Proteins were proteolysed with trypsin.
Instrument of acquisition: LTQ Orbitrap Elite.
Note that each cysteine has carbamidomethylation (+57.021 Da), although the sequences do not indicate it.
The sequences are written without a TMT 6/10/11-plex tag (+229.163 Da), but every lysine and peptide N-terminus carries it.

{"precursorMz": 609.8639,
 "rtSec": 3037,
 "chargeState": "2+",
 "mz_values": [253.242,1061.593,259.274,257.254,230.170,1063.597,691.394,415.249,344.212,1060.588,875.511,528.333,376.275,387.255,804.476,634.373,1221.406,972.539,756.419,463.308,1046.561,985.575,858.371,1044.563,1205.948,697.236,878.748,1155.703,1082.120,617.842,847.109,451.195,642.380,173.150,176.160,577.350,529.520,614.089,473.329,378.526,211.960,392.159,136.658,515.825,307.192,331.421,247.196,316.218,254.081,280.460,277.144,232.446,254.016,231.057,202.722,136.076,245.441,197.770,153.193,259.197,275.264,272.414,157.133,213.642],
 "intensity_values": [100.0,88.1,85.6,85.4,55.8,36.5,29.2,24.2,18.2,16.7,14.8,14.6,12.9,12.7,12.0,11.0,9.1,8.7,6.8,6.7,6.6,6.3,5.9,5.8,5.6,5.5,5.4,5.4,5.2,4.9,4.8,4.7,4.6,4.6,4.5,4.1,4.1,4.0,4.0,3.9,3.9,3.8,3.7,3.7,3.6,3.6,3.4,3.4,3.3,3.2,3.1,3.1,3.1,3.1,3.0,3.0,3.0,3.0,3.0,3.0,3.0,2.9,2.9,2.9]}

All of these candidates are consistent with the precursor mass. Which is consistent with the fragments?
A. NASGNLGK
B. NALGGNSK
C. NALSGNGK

Option: B; peptide: NALGGNSK.

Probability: 0.99
Peak assignments: 230.170 tag ion; 691.394 y5; 415.249 b2; 344.212 b1; 875.511 y7; 528.333 b3; 376.275 y1; 387.255 a2; 804.476 y6; 634.373 y4; 756.419 b6; 463.308 y2; 642.380 b5; 577.350 y3; 316.218 a1